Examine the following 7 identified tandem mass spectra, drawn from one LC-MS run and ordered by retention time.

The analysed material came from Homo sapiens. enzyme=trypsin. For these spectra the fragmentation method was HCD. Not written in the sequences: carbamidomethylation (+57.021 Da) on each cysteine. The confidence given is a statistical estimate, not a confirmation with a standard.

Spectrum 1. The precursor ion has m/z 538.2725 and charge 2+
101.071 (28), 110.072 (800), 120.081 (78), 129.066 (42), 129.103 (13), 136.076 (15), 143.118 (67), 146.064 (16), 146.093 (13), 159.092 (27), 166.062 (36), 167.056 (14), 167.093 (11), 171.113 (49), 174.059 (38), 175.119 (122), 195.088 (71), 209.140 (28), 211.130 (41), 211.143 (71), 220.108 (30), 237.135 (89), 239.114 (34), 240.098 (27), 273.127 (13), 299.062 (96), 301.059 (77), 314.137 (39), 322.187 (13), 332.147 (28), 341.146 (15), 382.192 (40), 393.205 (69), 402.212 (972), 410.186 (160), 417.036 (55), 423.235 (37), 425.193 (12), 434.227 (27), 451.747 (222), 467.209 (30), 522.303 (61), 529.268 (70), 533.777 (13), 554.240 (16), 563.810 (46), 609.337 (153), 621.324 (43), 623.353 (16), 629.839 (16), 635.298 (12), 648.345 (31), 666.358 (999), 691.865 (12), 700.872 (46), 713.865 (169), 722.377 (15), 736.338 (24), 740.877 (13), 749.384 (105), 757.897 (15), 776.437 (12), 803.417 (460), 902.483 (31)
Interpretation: [+42.0106]-MVHGSVTFR (0.99)
Peaks accounted for:
101.071 28 unknown
110.072 800 imm. H
120.081 78 imm. F
129.066 42 unknown
129.103 13 unknown
136.076 15 unknown
143.118 67 unknown
146.064 16 a1
146.093 13 unknown
159.092 27 unknown
166.062 36 unknown
167.056 14 unknown
167.093 11 HG-CO internal
171.113 49 unknown
174.059 38 b1
175.119 122 y1
195.088 71 HG internal
209.140 28 VH-CO internal
211.130 41 unknown
211.143 71 unknown
220.108 30 unknown
237.135 89 VH internal
239.114 34 unknown
240.098 27 unknown
273.127 13 b2
299.062 96 unknown
301.059 77 unknown
314.137 39 unknown
322.187 13 y2
332.147 28 unknown
341.146 15 unknown
382.192 40 a3
393.205 69 y7-H2O++
402.212 972 y7++
410.186 160 b3
417.036 55 unknown
423.235 37 y3
425.193 12 unknown
434.227 27 unknown
451.747 222 y8++
467.209 30 b4
522.303 61 y4
529.268 70 prec-H2O++
533.777 13 unknown
554.240 16 b5
563.810 46 unknown
609.337 153 y5
621.324 43 unknown
623.353 16 unknown
629.839 16 unknown
635.298 12 b6-H2O
648.345 31 y6-H2O
666.358 999 y6
691.865 12 unknown
700.872 46 unknown
713.865 169 unknown
722.377 15 unknown
736.338 24 unknown
740.877 13 unknown
749.384 105 unknown
757.897 15 unknown
776.437 12 unknown
803.417 460 y7
902.483 31 y8

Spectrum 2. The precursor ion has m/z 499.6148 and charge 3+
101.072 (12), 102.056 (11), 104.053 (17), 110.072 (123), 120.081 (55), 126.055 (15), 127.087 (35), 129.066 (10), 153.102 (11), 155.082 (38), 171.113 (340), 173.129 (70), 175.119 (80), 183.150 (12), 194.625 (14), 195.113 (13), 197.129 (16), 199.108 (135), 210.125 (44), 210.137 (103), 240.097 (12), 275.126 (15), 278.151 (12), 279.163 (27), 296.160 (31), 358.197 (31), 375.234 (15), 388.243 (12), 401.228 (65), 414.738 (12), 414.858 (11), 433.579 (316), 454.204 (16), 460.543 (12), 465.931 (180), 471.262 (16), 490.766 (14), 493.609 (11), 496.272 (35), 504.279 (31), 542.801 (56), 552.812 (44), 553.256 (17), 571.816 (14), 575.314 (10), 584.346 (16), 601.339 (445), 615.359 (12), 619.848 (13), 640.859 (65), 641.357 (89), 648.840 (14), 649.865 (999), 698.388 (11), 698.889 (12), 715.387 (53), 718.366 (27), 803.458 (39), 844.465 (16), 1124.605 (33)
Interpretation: TPPPLYLPTEGRR (0.99)
Taxon: Homo sapiens
Peaks accounted for:
101.072 12 unknown
102.056 11 imm. E
104.053 17 unknown
110.072 123 unknown
120.081 55 unknown
126.055 15 unknown
127.087 35 unknown
129.066 10 unknown
153.102 11 unknown
155.082 38 unknown
171.113 340 a2
173.129 70 unknown
175.119 80 y1
183.150 12 unknown
194.625 14 y3++
195.113 13 PP internal
197.129 16 unknown
199.108 135 b2
210.125 44 unknown
210.137 103 unknown
240.097 12 unknown
275.126 15 unknown
278.151 12 b3-H2O
279.163 27 unknown
296.160 31 b3
358.197 31 y6++
375.234 15 unknown
388.243 12 y3
401.228 65 y10+++
414.738 12 y7++
414.858 11 unknown
433.579 316 y11+++
454.204 16 unknown
460.543 12 unknown
465.931 180 y12+++
471.262 16 PPLY internal
490.766 14 unknown
493.609 11 prec-H2O+++
496.272 35 y8++
504.279 31 unknown
542.801 56 unknown
552.812 44 y9++
553.256 17 unknown
571.816 14 unknown
575.314 10 unknown
584.346 16 PPLYL internal
601.339 445 y10++
615.359 12 unknown
619.848 13 unknown
640.859 65 y11-H2O++
641.357 89 y11-NH3++
648.840 14 unknown
649.865 999 y11++
698.388 11 y12++
698.889 12 y12++ 13C
715.387 53 y6
718.366 27 unknown
803.458 39 unknown
844.465 16 unknown
1124.605 33 unknown

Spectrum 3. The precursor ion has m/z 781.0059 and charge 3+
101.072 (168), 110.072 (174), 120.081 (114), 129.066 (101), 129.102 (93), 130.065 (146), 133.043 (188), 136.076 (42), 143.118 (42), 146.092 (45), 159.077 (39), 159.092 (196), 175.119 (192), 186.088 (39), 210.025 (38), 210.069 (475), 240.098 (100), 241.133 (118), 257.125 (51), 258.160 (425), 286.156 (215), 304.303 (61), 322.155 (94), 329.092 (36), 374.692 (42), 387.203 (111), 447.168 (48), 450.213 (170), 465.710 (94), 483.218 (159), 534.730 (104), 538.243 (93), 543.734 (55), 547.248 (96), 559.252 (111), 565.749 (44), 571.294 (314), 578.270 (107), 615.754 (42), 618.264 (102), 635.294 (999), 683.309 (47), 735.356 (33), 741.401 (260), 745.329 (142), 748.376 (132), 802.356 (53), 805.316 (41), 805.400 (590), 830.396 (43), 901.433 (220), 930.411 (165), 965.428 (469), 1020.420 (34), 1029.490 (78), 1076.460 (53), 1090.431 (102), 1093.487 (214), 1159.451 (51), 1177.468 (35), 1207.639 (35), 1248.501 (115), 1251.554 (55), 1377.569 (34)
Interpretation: WVTGDWGQCSAQCGLGQQM[+15.9949]R (0.99)
Taxon: Homo sapiens
Peaks accounted for:
101.072 168 imm. Q
110.072 174 unknown
120.081 114 unknown
129.066 101 unknown
129.102 93 unknown
130.065 146 unknown
133.043 188 imm. C(cam)
136.076 42 unknown
143.118 42 unknown
146.092 45 unknown
159.077 39 TG internal
159.092 196 imm. W
175.119 192 y1
186.088 39 GQ internal
210.025 38 unknown
210.069 475 unknown
240.098 100 unknown
241.133 118 unknown
257.125 51 QQ internal
258.160 425 a2
286.156 215 b2
304.303 61 unknown
322.155 94 y2
329.092 36 unknown
374.692 42 y6++
387.203 111 b3
447.168 48 QCSA internal
450.213 170 y3
465.710 94 unknown
483.218 159 y8++
534.730 104 unknown
538.243 93 unknown
543.734 55 unknown
547.248 96 y9++
559.252 111 b5
565.749 44 unknown
571.294 314 y5-CH4SO
578.270 107 y4
615.754 42 unknown
618.264 102 y5-NH3
635.294 999 y5
683.309 47 unknown
735.356 33 unknown
741.401 260 y7-CH4SO
745.329 142 b6
748.376 132 y6
802.356 53 b7
805.316 41 unknown
805.400 590 y7
830.396 43 unknown
901.433 220 y8-CH4SO
930.411 165 b8
965.428 469 y8
1020.420 34 unknown
1029.490 78 y9-CH4SO
1076.460 53 y9-NH3
1090.431 102 b9
1093.487 214 y9
1159.451 51 b10-H2O
1177.468 35 b10
1207.639 35 unknown
1248.501 115 b11
1251.554 55 y11
1377.569 34 unknown

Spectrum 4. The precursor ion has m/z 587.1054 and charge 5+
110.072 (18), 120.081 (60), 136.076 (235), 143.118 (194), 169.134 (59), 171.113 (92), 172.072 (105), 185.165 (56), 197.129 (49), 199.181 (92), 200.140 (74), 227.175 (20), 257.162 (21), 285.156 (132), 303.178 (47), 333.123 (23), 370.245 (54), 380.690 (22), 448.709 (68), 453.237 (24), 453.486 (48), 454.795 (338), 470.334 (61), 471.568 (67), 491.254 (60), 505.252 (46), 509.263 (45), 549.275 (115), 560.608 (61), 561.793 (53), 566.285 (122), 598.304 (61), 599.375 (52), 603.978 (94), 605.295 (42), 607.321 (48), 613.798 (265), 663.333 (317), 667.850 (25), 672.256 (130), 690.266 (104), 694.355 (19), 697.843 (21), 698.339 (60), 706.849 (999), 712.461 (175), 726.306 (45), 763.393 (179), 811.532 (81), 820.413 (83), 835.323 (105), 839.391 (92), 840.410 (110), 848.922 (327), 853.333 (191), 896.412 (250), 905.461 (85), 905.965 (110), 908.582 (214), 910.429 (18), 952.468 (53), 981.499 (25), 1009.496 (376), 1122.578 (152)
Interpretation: AVADHLSSDLILGNISVESLHGDREQR (0.99)
Taxon: Homo sapiens
Peaks accounted for:
110.072 18 imm. H
120.081 60 unknown
136.076 235 unknown
143.118 194 a2
169.134 59 unknown
171.113 92 b2
172.072 105 GN internal
185.165 56 unknown
197.129 49 unknown
199.181 92 LI-CO internal
200.140 74 unknown
227.175 20 LI internal
257.162 21 unknown
285.156 132 LGN internal
303.178 47 y2
333.123 23 unknown
370.245 54 unknown
380.690 22 y6++
448.709 68 b9++
453.237 24 unknown
453.486 48 unknown
454.795 338 unknown
470.334 61 unknown
471.568 67 y12+++
491.254 60 unknown
505.252 46 b10++
509.263 45 y13+++
549.275 115 y9++
560.608 61 unknown
561.793 53 b11++
566.285 122 y15+++
598.304 61 unknown
599.375 52 unknown
603.978 94 y16+++
605.295 42 unknown
607.321 48 b6
613.798 265 y10++
663.333 317 y11++
667.850 25 unknown
672.256 130 unknown
690.266 104 unknown
694.355 19 b7
697.843 21 y12-H2O++
698.339 60 y12-NH3++
706.849 999 y12++
712.461 175 unknown
726.306 45 unknown
763.393 179 y13++
811.532 81 unknown
820.413 83 y14++
835.323 105 unknown
839.391 92 unknown
840.410 110 y15-NH3++
848.922 327 y15++
853.333 191 unknown
896.412 250 b9
905.461 85 y16++
905.965 110 y16++ 13C
908.582 214 unknown
910.429 18 unknown
952.468 53 unknown
981.499 25 a10
1009.496 376 b10
1122.578 152 b11

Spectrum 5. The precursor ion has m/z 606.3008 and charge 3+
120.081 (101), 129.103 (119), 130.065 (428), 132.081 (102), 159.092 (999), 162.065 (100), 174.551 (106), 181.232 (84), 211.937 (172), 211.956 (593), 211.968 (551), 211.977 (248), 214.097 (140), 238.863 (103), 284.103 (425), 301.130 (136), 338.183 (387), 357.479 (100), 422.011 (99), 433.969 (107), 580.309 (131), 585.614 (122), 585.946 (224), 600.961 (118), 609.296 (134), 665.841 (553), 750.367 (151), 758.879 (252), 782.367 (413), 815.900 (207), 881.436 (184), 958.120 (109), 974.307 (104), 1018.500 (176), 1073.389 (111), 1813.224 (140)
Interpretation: WNWLQAHVSDLEYR (0.99)
Taxon: Homo sapiens
Peaks accounted for:
120.081 101 unknown
129.103 119 unknown
130.065 428 unknown
132.081 102 unknown
159.092 999 imm. W
162.065 100 unknown
174.551 106 unknown
181.232 84 unknown
211.937 172 unknown
211.956 593 unknown
211.968 551 unknown
211.977 248 unknown
214.097 140 unknown
238.863 103 unknown
284.103 425 b2-NH3
301.130 136 b2
338.183 387 y2
357.479 100 unknown
422.011 99 unknown
433.969 107 unknown
580.309 131 y4
585.614 122 unknown
585.946 224 unknown
600.961 118 unknown
609.296 134 y10++
665.841 553 y11++
750.367 151 y12-NH3++
758.879 252 y12++
782.367 413 y6
815.900 207 y13++
881.436 184 y7
958.120 109 unknown
974.307 104 unknown
1018.500 176 y8
1073.389 111 unknown
1813.224 140 unknown

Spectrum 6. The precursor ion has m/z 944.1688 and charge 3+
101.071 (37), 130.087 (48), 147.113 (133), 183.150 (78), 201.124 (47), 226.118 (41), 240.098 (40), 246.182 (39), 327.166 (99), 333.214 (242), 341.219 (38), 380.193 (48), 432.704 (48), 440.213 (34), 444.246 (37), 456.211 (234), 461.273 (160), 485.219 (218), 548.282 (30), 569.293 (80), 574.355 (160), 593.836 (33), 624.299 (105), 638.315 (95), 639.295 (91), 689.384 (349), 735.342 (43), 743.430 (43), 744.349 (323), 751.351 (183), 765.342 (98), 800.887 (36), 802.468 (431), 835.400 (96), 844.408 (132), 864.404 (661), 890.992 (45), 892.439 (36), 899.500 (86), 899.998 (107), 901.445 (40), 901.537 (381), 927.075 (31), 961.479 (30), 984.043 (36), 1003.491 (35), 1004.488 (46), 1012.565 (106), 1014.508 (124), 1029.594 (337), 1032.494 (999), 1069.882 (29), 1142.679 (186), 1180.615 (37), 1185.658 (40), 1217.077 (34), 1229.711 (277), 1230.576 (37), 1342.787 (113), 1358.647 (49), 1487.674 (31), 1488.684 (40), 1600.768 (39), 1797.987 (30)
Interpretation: VPAGCPGPQPAPTQELSLQVLDLQSVK at M+1 (0.90)
Taxon: Homo sapiens
Peaks accounted for:
101.071 37 imm. Q
130.087 48 y1-NH3
147.113 133 y1
183.150 78 unknown
201.124 47 LS internal
226.118 41 PQ internal
240.098 40 unknown
246.182 39 y2
327.166 99 PTQ internal
333.214 242 y3
341.219 38 LQV internal
380.193 48 PGPQ internal
432.704 48 unknown
440.213 34 unknown
444.246 37 y4-NH3
456.211 234 PTQE internal
461.273 160 y4
485.219 218 b5
548.282 30 PGPQPA internal
569.293 80 PTQEL internal
574.355 160 y5
593.836 33 unknown
624.299 105 PAPTQE internal
638.315 95 unknown
639.295 91 b7
689.384 349 y6
735.342 43 unknown
743.430 43 unknown
744.349 323 unknown
751.351 183 unknown
765.342 98 unknown
800.887 36 unknown
802.468 431 y7
835.400 96 unknown
844.408 132 unknown
864.404 661 b9
890.992 45 y16-NH3++
892.439 36 unknown
899.500 86 y16++
899.998 107 y16++ 13C
901.445 40 unknown
901.537 381 y8
927.075 31 unknown
961.479 30 unknown
984.043 36 unknown
1003.491 35 unknown
1004.488 46 unknown
1012.565 106 y9-NH3
1014.508 124 unknown
1029.594 337 y9
1032.494 999 b11
1069.882 29 unknown
1142.679 186 y10
1180.615 37 unknown
1185.658 40 unknown
1217.077 34 unknown
1229.711 277 y11
1230.576 37 unknown
1342.787 113 y12
1358.647 49 b14
1487.674 31 unknown
1488.684 40 unknown
1600.768 39 b16
1797.987 30 y16

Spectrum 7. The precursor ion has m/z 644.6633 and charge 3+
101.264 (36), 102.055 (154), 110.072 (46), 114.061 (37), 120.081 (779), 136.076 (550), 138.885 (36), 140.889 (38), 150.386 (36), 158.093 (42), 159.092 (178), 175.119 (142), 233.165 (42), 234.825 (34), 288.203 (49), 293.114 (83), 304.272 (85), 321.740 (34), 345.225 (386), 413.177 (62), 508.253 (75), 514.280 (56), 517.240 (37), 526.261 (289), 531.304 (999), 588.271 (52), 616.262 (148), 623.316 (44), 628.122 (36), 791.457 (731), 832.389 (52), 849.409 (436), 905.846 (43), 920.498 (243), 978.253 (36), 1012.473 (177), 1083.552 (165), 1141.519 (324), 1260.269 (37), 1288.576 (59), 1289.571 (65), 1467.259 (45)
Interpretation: IPNSNPPEYEFLWGLR (0.98)
Taxon: Homo sapiens
Peaks accounted for:
101.264 36 unknown
102.055 154 imm. E
110.072 46 unknown
114.061 37 unknown
120.081 779 imm. F
136.076 550 imm. Y
138.885 36 unknown
140.889 38 unknown
150.386 36 unknown
158.093 42 y1-NH3
159.092 178 imm. W
175.119 142 y1
233.165 42 unknown
234.825 34 unknown
288.203 49 y2
293.114 83 EY internal
304.272 85 unknown
321.740 34 unknown
345.225 386 y3
413.177 62 PNSN internal
508.253 75 b5-H2O
514.280 56 y4-NH3
517.240 37 unknown
526.261 289 b5
531.304 999 y4
588.271 52 unknown
616.262 148 PPEYE internal
623.316 44 b6
628.122 36 unknown
791.457 731 y6
832.389 52 b8-NH3
849.409 436 b8
905.846 43 unknown
920.498 243 y7
978.253 36 unknown
1012.473 177 b9
1083.552 165 y8
1141.519 324 b10
1260.269 37 unknown
1288.576 59 b11
1289.571 65 b11 13C
1467.259 45 unknown